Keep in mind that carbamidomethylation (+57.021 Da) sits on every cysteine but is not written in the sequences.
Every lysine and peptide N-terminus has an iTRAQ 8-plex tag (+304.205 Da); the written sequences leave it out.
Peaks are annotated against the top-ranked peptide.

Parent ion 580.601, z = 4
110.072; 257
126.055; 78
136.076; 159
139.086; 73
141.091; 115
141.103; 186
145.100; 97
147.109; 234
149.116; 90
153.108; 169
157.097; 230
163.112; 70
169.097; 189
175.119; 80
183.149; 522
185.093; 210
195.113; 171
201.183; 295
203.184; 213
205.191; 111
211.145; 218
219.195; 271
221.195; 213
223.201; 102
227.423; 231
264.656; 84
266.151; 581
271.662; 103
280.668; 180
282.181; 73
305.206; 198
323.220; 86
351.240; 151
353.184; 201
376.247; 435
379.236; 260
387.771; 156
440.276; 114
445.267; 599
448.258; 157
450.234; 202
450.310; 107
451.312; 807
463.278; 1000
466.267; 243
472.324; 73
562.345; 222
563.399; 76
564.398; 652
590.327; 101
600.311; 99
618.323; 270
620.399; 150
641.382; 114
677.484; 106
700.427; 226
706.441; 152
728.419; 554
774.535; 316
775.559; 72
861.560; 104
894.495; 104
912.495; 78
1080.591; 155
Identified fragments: b2 at 463.278 | y1 at 451.312 | y2 at 564.398 | b2-18 at 445.267 | int PPA at 266.151 | b5 at 728.419 | b1 at 376.247 | y4 at 774.535 | a5 at 700.427 | int PPAPS at 450.234 | y4^2 at 387.771 | b9 at 1080.591 | y9^2 at 620.399 | y3 at 677.484 | y5 at 861.560 | b7-18 at 894.495 | b7 at 912.495 | int PAI at 282.181
Rank 1: ASPPAPSPAPPAISPIIK
Chance of being right: 99%
Lower-ranked matches: nothing close
PTMs: only the fixed ones; Theoretical neutral mass: 2318.3823 Da; Matched intensity: 45%; Backbone bonds with an ion: 10 of 17; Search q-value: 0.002; Protein: CDC42 effector protein 1 (CDC42EP1, A0A8C2SGB7); Taxon: Capra hircus; Observed mass: 2318.375 Da; Specificity: one end was not made by the enzyme; Stretches of unproven order: P3-A5, P6-S7, P8-A9, P10-I13

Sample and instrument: The origin of the sample is Capra hircus. Sample details: strain: Anhui white goat; material: ovary; itraq mix: prepubertal and pubertal ovaries. Proteolytic enzyme: trypsin. MS instrument: Q Exactive HF.